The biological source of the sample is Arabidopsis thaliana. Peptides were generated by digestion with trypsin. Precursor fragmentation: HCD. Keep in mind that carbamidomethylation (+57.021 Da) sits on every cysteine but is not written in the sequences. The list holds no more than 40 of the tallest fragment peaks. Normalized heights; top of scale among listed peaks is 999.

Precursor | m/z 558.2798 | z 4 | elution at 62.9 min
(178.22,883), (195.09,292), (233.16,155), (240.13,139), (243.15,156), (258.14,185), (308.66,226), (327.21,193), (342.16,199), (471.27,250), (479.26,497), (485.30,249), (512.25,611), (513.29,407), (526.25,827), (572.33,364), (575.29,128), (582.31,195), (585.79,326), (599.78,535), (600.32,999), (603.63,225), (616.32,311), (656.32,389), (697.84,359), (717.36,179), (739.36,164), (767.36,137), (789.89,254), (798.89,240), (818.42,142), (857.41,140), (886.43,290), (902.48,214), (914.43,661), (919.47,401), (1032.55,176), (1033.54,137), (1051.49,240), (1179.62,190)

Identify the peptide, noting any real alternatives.
1. RLGWSPCGHFLTTTHGFQK | very strong

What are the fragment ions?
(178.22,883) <unassigned>, (195.09,292) <GH internal>, (233.16,155) <unassigned>, (240.13,139) <y4++>, (243.15,156) <unassigned>, (258.14,185) <y2-NH3+>, (308.66,226) <y5++>, (327.21,193) <b3+>, (342.16,199) <GHF internal>, (471.27,250) <unassigned>, (479.26,497) <y4+>, (485.30,249) <a4+>, (512.25,611) <unassigned>, (513.29,407) <b4+>, (526.25,827) <b9++>, (572.33,364) <a5+>, (575.29,128) <unassigned>, (582.31,195) <b5-H2O+>, (585.79,326) <unassigned>, (599.78,535) <b10++>, (600.32,999) <b5+>, (603.63,225) <b16+++>, (616.32,311) <y5+>, (656.32,389) <b11++>, (697.84,359) <b12-H2O++>, (717.36,179) <y6+>, (739.36,164) <unassigned>, (767.36,137) <y13++>, (789.89,254) <unassigned>, (798.89,240) <b14-H2O++>, (818.42,142) <y7+>, (857.41,140) <b7+>, (886.43,290) <a8+>, (902.48,214) <unassigned>, (914.43,661) <b8+>, (919.47,401) <y8+>, (1032.55,176) <y9+>, (1033.54,137) <unassigned>, (1051.49,240) <b9+>, (1179.62,190) <y10+>